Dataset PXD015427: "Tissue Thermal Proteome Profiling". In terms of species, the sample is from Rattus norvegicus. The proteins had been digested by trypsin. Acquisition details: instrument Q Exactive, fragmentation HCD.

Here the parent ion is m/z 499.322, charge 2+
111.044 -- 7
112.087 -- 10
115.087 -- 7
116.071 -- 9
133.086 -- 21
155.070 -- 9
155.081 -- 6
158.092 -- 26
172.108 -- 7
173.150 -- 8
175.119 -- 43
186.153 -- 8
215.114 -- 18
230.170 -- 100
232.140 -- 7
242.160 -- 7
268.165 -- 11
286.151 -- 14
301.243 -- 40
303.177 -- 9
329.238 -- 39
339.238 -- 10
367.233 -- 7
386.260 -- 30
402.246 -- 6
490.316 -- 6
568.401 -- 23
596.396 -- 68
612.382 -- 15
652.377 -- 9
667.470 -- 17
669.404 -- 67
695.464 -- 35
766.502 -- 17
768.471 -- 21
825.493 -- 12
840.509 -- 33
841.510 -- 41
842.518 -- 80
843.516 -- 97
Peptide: (+229.16)-VGPLVAGR
Reliability: 99%
Other candidates: none
Mods: a TMT 6/10/11-plex tag on the N-terminus | Intensity explained: 62% | Backbone bonds with an ion: 6 of 7 | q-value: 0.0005 | Protein match: Glycoprotein Ib platelet subunit alpha (Gp1ba, A0ABK0M4I1) | Location: 698-705 | Species: Rattus norvegicus | Order not fixed by the main ion series: P3-L4
Peak annotations: 175.119 [y1], 232.140 [y2], 303.177 [y3], 402.246 [y4], 612.382 [y6], 669.404 [y7], 329.238 [b1], 386.260 [b2], 596.396 [b4], 695.464 [b5], 766.502 [b6], 158.092 [y1-NH3], 215.114 [y2-NH3], 286.151 [y3-NH3], 652.377 [y7-NH3], 301.243 [a1], 568.401 [a4], 667.470 [a5], 490.316 [precursor-H2O^2+], 155.081 [int. GP], 268.165 [int. GPL], 367.233 [int. GPLV], 112.087 [Imm-R-NH3], 230.170 [cleaved tag]